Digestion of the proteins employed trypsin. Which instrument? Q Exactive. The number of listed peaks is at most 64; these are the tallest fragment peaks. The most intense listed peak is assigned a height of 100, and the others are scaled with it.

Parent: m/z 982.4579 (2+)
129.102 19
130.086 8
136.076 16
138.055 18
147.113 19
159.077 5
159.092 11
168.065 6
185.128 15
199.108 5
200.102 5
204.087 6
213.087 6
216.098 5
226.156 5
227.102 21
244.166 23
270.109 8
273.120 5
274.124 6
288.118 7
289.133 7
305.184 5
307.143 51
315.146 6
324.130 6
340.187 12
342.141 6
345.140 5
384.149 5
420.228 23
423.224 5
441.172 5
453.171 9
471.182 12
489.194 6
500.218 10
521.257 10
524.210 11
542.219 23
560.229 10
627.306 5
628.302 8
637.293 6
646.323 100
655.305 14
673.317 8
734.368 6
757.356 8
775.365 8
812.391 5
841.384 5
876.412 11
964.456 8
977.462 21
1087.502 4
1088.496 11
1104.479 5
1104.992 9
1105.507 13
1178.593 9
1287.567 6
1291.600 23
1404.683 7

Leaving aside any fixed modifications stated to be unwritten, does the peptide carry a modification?
Yes. Reportable: carbamidomethylation on C17.

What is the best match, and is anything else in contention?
{"TGGGSEALWQTTEPEIC(cam)K": 0.99}

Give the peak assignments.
{"y5": 646.323, "y2": 307.143, "y3": 420.228, "b7-H2O": 542.219, "y10": 1291.600, "internal EP": 227.102, "y8": 977.462, "y1-H2O": 129.102, "y1": 147.113, "internal AL": 185.128, "b8-H2O": 655.305, "b6-H2O": 471.182, "internal PEI": 340.187, "y7": 876.412, "b11": 1088.496, "W immonium": 159.092, "b7": 560.229, "internal PEIC(cam)": 500.218, "b8": 673.317, "y6-H2O": 757.356, "y1-NH3": 130.086, "y6": 775.365, "internal SEA-H2O": 270.109, "y11": 1404.683, "y2-H2O": 289.133, "internal SEA": 288.118, "b6": 489.194, "y10-H2O(2+)": 637.293, "internal WQ": 315.146, "internal IC(cam)": 274.124, "b5-H2O": 342.141, "b2": 159.077, "b3": 216.098, "b9-H2O": 841.384, "internal EP-CO": 199.108, "b4": 273.120, "internal GSEA": 345.140, "y9-H2O": 1087.502}